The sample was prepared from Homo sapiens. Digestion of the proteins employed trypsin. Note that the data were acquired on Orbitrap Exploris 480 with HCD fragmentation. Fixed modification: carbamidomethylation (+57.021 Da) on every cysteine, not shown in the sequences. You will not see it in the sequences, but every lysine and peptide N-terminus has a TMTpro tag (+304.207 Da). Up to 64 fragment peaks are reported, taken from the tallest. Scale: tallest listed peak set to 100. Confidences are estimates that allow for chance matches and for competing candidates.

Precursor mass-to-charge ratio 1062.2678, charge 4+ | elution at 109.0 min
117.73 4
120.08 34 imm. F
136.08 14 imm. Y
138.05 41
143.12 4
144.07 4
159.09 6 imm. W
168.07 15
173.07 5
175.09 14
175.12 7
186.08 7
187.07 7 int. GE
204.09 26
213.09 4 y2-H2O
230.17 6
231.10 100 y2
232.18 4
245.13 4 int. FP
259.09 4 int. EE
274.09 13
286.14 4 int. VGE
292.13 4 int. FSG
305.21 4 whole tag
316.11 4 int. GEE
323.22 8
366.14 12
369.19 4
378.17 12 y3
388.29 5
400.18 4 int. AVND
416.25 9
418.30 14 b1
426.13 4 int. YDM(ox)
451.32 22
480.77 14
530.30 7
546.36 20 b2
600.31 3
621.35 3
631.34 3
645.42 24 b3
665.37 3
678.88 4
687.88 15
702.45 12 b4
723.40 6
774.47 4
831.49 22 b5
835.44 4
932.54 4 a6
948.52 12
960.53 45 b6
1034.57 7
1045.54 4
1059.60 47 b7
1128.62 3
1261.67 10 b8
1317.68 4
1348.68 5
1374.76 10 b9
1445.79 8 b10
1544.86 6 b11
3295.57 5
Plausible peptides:
1. LQVGEEVW(ox)LAVNDYYDM(ox)VGIQGSDSVFSGFLLFPD (40%)
2. other (60%)